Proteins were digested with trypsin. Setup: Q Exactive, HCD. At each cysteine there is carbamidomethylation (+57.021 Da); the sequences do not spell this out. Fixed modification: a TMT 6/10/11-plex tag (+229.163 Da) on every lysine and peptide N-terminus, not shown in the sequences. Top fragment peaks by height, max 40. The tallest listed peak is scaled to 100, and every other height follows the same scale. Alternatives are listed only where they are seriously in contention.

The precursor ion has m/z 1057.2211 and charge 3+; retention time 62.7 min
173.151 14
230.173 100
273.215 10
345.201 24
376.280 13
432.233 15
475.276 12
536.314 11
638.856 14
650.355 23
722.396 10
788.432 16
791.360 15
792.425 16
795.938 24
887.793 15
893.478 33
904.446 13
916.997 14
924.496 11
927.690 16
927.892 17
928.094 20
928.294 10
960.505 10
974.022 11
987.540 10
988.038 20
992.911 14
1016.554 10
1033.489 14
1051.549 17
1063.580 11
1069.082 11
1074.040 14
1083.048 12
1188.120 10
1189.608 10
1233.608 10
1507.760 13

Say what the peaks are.
whole tag (230.173), y6 (893.478), b1 (345.201), b10^2 (795.938), y3 (650.355), parent-17^3 (1051.549), y5 (792.425), b2 (432.233), b5 (791.360), b15-17^2 (1074.040), b12^2 (916.997), b7 (1033.489), b6 (904.446), y1 (376.280), a3 (475.276), y2 (536.314), b13^2 (974.022), y8 (1063.580), y15^2 (1069.082), b9 (1233.608), b17^2 (1189.608), y14-18^2 (1016.554), y13-17^2 (960.505)

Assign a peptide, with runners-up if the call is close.
DSACQLESLKLENCGITAANCK
Assignment confidence: 0.99

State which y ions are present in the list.
y1, y2, y3, y5, y6, y8 and y15.

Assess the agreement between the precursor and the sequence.
The m/z should be 1057.2135 in theory, so the error is +7.2 ppm.

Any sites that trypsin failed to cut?
1, after K10.